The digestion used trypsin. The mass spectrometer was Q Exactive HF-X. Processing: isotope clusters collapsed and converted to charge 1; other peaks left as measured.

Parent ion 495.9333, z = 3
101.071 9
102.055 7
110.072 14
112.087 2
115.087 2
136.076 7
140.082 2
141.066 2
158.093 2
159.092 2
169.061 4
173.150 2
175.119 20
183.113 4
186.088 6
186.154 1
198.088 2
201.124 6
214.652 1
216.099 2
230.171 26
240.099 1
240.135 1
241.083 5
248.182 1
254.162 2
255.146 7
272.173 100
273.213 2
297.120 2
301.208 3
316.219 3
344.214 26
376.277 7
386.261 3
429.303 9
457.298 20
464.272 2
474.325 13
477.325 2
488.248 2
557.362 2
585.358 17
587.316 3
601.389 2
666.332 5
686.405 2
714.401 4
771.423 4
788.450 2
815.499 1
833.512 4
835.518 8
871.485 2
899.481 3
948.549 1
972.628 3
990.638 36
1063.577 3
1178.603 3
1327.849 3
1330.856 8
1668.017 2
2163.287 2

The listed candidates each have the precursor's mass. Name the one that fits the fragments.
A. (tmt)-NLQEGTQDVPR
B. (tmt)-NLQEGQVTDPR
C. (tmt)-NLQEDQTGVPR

B.

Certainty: 99%
Peak assignments: Q immonium = 101.071 | E immonium = 102.055 | R-NH3 immonium = 112.087 | y1-NH3 = 158.093 | y1 = 175.119 | int VT-H2O = 183.113 | int GQ = 186.088 | int VT = 201.124 | intact tag = 230.171 | y2-H2O = 254.162 | y2-NH3 = 255.146 | y2 = 272.173 | a1 = 316.219 | b1 = 344.214 | a2 = 429.303 | b2 = 457.298 | y4 = 488.248 | a3 = 557.362 | b3 = 585.358 | y5 = 587.316 | a4 = 686.405 | b4 = 714.401 | b5 = 771.423 | a6 = 871.485 | b6 = 899.481